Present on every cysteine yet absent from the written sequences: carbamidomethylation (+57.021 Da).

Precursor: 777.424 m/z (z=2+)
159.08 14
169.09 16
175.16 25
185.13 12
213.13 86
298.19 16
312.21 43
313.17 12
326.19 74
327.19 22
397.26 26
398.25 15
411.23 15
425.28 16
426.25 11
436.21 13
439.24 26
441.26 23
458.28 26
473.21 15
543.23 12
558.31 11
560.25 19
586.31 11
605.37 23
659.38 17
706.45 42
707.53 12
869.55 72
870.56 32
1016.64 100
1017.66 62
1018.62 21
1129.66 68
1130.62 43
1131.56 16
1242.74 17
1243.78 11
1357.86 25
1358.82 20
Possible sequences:
#1 VPDILFYTFPSVR - 99%
Mods: none | Chemical formula: C76H112N16O19 | Theoretical neutral mass: 1552.8290 Da | Explained intensity: 62% | Source protein: Prokaryotic-type class I peptide chain release factors domain-containing protein (Tb06.30P15.550, Q586G6) | Residues: 302-314 | Species: Trypanosoma brucei | Observed mass: 1552.833 Da | Residues whose order the peaks leave open: V1-P2, P10-V12
Fragment ions: {"1016.64": "y8", "869.55": "y7", "1129.66": "y9", "1017.66": "y8 isotope", "1130.62": "y9 isotope", "312.21": "b3", "706.45": "y6", "870.56": "y7 isotope", "397.26": "a4", "458.28": "y4", "1357.86": "y11", "175.16": "y1", "441.26": "y4-NH3", "605.37": "y5", "1358.82": "y11 isotope", "1242.74": "y10", "425.28": "b4", "169.09": "a2", "707.53": "y6 isotope", "1243.78": "y10 isotope"}

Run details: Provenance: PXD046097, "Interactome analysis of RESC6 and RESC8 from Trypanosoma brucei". Derived from Trypanosoma brucei. Protease: trypsin. The mass spectrometer used was Orbitrap Fusion Lumos, with HCD as the fragmentation method. The fragment scans are low resolution (about ±0.5 m/z).